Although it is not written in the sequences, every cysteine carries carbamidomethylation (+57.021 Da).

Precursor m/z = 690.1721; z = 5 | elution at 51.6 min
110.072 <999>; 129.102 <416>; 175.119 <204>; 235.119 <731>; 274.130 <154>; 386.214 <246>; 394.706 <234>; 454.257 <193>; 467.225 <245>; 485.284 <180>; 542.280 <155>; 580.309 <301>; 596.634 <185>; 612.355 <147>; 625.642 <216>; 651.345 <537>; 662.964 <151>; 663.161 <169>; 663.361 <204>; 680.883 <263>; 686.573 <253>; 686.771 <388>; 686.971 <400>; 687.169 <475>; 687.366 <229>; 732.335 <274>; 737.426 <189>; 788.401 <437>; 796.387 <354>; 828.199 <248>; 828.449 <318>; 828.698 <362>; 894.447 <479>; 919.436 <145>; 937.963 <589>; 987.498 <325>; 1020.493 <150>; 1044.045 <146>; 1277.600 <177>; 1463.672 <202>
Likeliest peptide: HPGHIHKLLAQQLVSPVKWEQTMHAIYER - 99%
Modified residues: none | Formula: C157H244N46O40S | Precursor mass error: +1.4 ppm | Share of listed intensity explained: 80% | Cleavages seen: 16 of 28 | Protein: Malonyl-CoA-acyl carrier protein transacylase, mitochondrial (MCAT, Q8IVS2) | Measured neutral mass: 3445.824 Da
Assignments:
110.07: imm H
175.12: y1
235.12: b2
274.13: b3-H2O
394.71: y6++
454.26: b12+++
467.23: y3
542.28: b5
580.31: y4
596.63: y14+++
625.64: y15+++
651.35: y5
680.88: b12++
686.57: precursor-H2O^5
686.77: precursor-NH3^5
686.97: precursor-NH3^5 isotope
687.17: precursor-NH3^5 2nd isotope
687.37: precursor-NH3^5 3rd isotope
732.34: y11++
737.43: b13++
788.40: y6
796.39: y12++
894.45: y14++
919.44: y7
937.96: y15++
987.50: y16++
1020.49: y8
1044.05: y17++
1277.60: y10
1463.67: y11

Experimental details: Species of origin: Homo sapiens. The peptides come from proteins digested with trypsin. Precursor fragmentation: HCD.